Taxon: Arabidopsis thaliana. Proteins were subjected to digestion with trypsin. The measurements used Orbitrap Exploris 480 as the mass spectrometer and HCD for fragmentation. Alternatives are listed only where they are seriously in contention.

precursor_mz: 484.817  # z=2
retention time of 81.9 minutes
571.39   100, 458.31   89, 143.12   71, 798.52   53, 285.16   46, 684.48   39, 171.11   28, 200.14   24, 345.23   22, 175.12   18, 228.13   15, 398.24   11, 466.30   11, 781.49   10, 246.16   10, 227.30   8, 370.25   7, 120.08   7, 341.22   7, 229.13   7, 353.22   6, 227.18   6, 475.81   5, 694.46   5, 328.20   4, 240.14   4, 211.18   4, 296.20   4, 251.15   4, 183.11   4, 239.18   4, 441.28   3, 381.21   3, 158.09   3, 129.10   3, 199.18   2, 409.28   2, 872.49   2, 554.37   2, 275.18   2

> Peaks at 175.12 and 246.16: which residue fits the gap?
The gap amounts to 71.04; the matching residue is alanine (A) at residue mass 71.04.

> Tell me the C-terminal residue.
R, that is, arginine.

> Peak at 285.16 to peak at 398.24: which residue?
Observed difference: 113.08. Matching residue: leucine or isoleucine (L/I). Residue mass: 113.08.

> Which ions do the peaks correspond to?
a2 (143.12), y1-NH3 (158.09), b2 (171.11), y1 (175.12), int(LI-CO) (199.18), int(LN-CO) (200.14), int(LI) (227.18), int(LN) (228.13), y2-NH3 (229.13), y2 (246.16), b3 (285.16), y3-NH3 (328.20), int(LNL) (341.22), y3 (345.23), a4 (370.25), b4-NH3 (381.21), b4 (398.24), y4-NH3 (441.28), y4 (458.31), p-H2O^2+ (475.81), y5-NH3 (554.37), y5 (571.39), y6 (684.48), y7-NH3 (781.49), y7 (798.52)

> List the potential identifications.
  GLNLILVAR (0.99)

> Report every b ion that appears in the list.
b2, b3 and b4.

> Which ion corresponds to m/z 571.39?
The signal at m/z 571.39 corresponds to y5, namely the last 5 residues (ILVAR), charge 1+.

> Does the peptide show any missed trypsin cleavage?
The peptide contains none.

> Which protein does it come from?
Very-long-chain 3-oxoacyl-CoA reductase 1 (KCR1, Q8L9C4), residues 75 to 83 (not unique: other genes encoding it, 1).